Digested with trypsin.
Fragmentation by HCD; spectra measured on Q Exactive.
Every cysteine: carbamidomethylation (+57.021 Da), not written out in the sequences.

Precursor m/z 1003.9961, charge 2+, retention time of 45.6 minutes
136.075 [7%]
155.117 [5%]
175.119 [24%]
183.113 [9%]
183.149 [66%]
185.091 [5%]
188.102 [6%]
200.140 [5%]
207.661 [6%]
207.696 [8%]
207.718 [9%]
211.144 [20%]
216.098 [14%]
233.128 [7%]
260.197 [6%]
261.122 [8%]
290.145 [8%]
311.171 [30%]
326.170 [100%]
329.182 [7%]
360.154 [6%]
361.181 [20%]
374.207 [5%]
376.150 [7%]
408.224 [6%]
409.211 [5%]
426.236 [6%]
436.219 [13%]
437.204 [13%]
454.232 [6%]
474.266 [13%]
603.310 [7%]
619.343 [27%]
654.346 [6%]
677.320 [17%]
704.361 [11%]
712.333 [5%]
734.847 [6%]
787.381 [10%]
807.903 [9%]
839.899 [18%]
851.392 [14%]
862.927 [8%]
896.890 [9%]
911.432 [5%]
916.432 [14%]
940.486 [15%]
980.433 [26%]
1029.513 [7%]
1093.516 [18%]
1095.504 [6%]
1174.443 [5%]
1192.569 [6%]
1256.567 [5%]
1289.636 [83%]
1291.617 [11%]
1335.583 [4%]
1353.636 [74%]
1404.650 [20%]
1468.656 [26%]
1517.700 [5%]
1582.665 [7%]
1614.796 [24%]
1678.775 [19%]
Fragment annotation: [(326.170, "int(PID)"), (1289.636, "y11-CH4SO"), (1353.636, "y11"), (183.149, "int(PI-CO)"), (311.171, "b3-H2O"), (980.433, "y8"), (1468.656, "y12"), (1614.796, "y14-CH4SO"), (175.119, "y1"), (1404.650, "b12"), (361.181, "y3"), (211.144, "int(PI)"), (1678.775, "y14"), (1093.516, "y9"), (839.899, "y14 2+"), (677.320, "y11 2+"), (916.432, "y8-CH4SO"), (216.098, "int(SQ)"), (851.392, "y7"), (474.266, "y4"), (704.361, "y6"), (807.903, "y14-CH4SO 2+"), (183.113, "b2-H2O"), (290.145, "y2"), (261.122, "int(PY)"), (376.150, "int(DPY)"), (233.128, "int(PY-CO)"), (136.075, "Y immonium"), (603.310, "y5"), (1029.513, "y9-CH4SO"), (329.182, "b3"), (454.232, "int(QPID)"), (654.346, "b6"), (408.224, "b4-H2O"), (426.236, "b4"), (188.102, "int(SQ-CO)"), (409.211, "b4-NH3"), (374.207, "int(PYL)"), (1256.567, "y10")]
Best hit: ISQPIDPYLEM[+15.9949]TEIADR
Confidence: 99%
Formula: C87H139N21O31S | Monoisotopic mass: 2005.9667 Da | Explained intensity: 79% | Bonds covered: 14 of 16 | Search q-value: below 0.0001 | Observed mass: 2005.978 Da